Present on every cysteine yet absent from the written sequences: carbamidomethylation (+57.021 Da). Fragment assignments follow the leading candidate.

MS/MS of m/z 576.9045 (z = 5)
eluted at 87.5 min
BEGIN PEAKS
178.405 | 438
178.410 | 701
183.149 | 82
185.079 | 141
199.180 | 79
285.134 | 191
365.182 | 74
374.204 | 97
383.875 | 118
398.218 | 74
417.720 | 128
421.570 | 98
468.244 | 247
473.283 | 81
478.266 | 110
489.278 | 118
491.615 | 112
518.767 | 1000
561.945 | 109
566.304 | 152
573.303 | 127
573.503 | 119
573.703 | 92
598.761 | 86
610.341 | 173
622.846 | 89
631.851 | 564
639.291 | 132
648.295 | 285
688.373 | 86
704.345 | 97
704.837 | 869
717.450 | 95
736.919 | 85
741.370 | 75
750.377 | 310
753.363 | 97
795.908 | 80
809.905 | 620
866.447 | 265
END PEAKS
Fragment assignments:
473.283: y4
610.341: y5
374.204: y6++
417.720: y7++
468.244: y8++
518.767: y9++
383.875: y10+++
631.851: y11++
421.570: y11+++
736.919: y13++
491.615: y13+++
285.134: b2
398.218: b3
598.761: b10++
648.295: b11++
704.837: b12++
753.363: b13++
809.905: b14++
866.447: b15++
566.304: y10-H2O++
622.846: y11-H2O++
639.291: b11-H2O++
573.303: precursor-H2O^5
573.503: precursor-NH3^5
573.703: precursor-NH3^5 iso1
First choice: FHLN(+0.98)DLACHSVLPLLLTTSHHNALR
Probability correct: 90%
Other contenders: -
Molecular formula: C128H202N38O36S | Monoisotopic mass: 2879.4865 Da | Share of listed intensity explained: 69% | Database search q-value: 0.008 | From protein: DmX-like protein 1 (DMXL1, Q9Y485) | Protein positions: 638-662 | Species: Homo sapiens

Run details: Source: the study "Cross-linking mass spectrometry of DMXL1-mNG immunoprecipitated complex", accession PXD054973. Biological source: Homo sapiens. Recorded for this sample: strain: U2OS; material: cells; genotype: DMXL1-mNeonGreen tagged; extract: anti-mNeonGreen immunoprecipitate, DSSO cross-linked peptides. For digestion, trypsin was used. Which instrument and fragmentation? Orbitrap Fusion Lumos and HCD.